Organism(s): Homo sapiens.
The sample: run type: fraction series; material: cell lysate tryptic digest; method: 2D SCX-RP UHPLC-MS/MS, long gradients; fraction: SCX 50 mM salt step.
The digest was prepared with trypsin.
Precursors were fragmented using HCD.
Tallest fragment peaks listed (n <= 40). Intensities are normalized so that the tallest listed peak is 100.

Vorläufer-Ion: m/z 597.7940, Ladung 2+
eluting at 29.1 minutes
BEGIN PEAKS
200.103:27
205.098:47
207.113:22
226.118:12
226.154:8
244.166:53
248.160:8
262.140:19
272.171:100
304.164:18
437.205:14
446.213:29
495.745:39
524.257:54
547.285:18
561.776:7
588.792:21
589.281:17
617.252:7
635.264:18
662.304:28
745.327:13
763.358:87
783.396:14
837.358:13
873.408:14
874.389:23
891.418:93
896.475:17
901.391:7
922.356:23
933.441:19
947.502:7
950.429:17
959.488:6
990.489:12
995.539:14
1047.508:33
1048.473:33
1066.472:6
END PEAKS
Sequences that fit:
- FGVQTDRQ[+0.9840]DK	0.99
Calculated mass: 1193.5677 Da
Error: +4.8 ppm
Matched intensity: 61%
Backbone bonds with an ion: 8 of 9
Species: Homo sapiens
Residues whose order the peaks leave open: R7-Q8
Fragment annotation:
* 262.140 = y2
* 547.285 = y4
* 662.304 = y5
* 763.358 = y6
* 891.418 = y7
* 446.213 = y7++
* 990.489 = y8
* 495.745 = y8++
* 1047.508 = y9
* 524.257 = y9++
* 205.098 = b2
* 304.164 = b3
* 933.441 = b8
* 1048.473 = b9
* 873.408 = y7-H2O
* 874.389 = y7-NH3
* 437.205 = y7-H2O++
* 588.792 = precursor-H2O++
* 589.281 = precursor-NH3++